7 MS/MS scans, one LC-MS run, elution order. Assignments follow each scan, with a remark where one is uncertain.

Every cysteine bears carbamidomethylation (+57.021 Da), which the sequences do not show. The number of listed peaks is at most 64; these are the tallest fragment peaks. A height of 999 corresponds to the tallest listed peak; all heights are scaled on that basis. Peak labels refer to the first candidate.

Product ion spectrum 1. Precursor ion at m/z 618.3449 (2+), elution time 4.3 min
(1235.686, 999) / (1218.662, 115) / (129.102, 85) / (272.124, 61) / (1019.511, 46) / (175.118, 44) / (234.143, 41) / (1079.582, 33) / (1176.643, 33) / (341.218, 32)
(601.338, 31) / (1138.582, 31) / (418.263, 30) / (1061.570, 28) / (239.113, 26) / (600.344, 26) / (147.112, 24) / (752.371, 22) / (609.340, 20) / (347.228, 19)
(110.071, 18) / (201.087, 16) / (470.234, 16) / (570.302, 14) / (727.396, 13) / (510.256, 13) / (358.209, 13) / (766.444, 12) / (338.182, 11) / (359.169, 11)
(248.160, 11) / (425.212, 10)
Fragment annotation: {"175.118": "y1", "425.212": "b8^2+", "470.234": "b4", "609.340": "precursor-18^2+", "752.371": "b7", "1061.570": "b10", "1079.582": "y10", "1235.686": "precursor"}
Putative peptide: RPSEGPQPLVR, 80% or other, 20%
Precursor neutral mass: 1234.675 Da

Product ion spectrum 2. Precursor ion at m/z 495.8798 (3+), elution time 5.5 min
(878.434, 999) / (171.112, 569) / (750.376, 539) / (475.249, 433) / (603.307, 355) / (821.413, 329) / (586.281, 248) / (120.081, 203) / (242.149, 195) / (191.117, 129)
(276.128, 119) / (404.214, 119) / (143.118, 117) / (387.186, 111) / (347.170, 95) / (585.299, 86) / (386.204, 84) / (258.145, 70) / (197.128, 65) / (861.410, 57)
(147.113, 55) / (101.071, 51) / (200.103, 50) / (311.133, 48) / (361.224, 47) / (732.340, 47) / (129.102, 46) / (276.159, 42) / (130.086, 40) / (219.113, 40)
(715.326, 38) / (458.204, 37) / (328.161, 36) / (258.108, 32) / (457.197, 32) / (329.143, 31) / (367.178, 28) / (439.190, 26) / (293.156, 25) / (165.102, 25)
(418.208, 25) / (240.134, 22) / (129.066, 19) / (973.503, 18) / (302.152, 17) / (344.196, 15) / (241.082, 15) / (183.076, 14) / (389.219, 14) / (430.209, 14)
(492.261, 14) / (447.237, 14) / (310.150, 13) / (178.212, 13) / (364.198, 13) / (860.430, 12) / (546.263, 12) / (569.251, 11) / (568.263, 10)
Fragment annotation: -
Putative peptide: unknown
Precursor neutral mass: 1484.618 Da

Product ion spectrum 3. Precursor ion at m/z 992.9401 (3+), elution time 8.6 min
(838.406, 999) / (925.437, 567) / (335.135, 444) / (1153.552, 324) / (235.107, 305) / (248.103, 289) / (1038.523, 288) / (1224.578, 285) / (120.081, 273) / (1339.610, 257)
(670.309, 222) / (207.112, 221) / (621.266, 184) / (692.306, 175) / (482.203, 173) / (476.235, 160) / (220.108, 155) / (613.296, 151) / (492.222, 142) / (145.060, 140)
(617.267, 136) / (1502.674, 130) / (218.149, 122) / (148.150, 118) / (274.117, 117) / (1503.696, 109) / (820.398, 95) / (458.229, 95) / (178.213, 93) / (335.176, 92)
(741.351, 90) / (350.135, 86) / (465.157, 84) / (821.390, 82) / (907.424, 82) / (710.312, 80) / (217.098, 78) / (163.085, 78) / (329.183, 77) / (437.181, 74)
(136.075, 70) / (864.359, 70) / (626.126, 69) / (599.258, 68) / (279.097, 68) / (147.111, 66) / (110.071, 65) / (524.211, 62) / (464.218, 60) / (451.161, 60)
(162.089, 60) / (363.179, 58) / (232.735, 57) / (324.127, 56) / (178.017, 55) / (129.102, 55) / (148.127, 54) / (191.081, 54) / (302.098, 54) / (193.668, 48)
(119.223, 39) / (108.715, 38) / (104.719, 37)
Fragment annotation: -
Putative peptide: unidentified
Precursor neutral mass: 2975.798 Da

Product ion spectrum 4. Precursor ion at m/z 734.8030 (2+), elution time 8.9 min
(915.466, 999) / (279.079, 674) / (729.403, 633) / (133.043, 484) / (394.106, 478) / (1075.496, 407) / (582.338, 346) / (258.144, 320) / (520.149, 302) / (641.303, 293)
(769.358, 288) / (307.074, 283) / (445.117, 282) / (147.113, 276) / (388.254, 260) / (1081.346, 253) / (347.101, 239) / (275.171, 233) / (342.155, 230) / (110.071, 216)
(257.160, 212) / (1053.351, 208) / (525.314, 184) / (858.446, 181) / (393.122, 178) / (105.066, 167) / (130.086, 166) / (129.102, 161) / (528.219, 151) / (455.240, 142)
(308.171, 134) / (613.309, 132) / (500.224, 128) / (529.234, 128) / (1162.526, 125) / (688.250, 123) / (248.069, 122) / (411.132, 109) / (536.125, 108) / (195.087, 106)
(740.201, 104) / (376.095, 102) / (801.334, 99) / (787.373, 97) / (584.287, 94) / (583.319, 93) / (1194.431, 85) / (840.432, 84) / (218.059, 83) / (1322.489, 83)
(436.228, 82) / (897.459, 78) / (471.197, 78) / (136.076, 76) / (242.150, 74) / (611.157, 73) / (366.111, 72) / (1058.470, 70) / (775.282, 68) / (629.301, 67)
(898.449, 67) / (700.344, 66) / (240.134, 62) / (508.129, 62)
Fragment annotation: -
Putative peptide: unknown
Precursor neutral mass: 1467.591 Da

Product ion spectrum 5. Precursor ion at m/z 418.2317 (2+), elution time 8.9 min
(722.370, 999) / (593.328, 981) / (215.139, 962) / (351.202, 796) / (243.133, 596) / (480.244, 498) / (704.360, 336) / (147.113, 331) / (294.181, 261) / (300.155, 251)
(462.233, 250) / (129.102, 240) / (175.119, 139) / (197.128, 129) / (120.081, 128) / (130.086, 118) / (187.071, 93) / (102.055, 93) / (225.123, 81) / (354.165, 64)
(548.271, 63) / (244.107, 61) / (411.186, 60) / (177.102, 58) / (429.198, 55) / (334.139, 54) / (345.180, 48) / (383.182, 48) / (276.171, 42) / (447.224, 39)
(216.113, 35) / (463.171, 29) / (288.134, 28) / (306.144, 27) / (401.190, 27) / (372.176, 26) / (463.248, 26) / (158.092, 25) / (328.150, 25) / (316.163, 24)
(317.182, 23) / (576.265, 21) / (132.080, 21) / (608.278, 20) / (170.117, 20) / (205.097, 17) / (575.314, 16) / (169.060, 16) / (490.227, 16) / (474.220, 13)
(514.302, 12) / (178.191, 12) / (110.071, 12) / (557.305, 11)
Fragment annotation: {"102.055": "a1", "120.081": "F immonium", "129.102": "y1-18", "130.086": "y1-17", "147.113": "y1", "169.060": "internal-GE-18", "187.071": "internal-GE", "215.139": "a2", "225.123": "b2-18", "243.133": "b2", "276.171": "y2-18", "294.181": "y2", "300.155": "b3", "411.186": "b4-18", "429.198": "b4", "447.224": "internal-GEIF", "575.314": "y5-18", "593.328": "y5"}
Putative peptide: EIGEIFK, 55% or IEGEIFK, 15% or other, 30%
The peaks leave doubt about the order of one residue pair.
Precursor neutral mass: 834.449 Da

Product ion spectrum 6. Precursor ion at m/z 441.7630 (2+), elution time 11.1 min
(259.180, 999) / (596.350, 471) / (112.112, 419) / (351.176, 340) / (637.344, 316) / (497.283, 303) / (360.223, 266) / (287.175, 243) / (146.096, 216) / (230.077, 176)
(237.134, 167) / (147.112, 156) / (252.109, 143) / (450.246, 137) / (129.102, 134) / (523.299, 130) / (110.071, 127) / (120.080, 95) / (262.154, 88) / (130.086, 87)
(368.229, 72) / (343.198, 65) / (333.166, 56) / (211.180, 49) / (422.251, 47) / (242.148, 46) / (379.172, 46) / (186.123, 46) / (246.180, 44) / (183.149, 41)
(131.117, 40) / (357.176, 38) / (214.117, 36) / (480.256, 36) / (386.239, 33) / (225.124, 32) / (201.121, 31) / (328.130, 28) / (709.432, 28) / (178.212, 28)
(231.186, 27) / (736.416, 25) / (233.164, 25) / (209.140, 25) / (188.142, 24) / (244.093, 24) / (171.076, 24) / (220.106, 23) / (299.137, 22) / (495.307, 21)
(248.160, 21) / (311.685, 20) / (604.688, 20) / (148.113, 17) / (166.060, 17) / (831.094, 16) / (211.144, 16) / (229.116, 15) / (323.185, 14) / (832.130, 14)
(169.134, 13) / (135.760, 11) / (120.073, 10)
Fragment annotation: -
Putative peptide: no reliable match
Precursor neutral mass: 881.511 Da

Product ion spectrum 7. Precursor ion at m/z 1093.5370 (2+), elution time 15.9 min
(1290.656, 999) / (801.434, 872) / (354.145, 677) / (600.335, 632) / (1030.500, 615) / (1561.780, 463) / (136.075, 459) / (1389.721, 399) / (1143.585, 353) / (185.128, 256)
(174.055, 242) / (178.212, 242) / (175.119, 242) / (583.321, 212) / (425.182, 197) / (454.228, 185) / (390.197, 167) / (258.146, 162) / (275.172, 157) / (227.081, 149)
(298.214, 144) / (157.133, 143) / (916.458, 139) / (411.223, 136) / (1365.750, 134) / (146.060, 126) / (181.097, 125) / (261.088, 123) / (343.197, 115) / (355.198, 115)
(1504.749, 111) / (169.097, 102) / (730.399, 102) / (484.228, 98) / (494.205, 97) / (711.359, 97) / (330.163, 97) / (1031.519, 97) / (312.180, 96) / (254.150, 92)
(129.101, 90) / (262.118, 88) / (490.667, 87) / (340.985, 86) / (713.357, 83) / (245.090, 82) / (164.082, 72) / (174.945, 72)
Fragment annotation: -
Putative peptide: not identified
Precursor neutral mass: 2185.059 Da

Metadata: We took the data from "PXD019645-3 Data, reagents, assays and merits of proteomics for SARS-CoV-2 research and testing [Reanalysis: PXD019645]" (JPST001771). Cell lysates digested, peptides fractionated into many fractions (possibly stable isotope labelled), analysed by LC-MS/MS on an Orbitrap Fusion Lumos; reanalysed with MaxQuant. Sample conditions: material: cells. Protease: trypsin. Spectrometer: Orbitrap Fusion Lumos.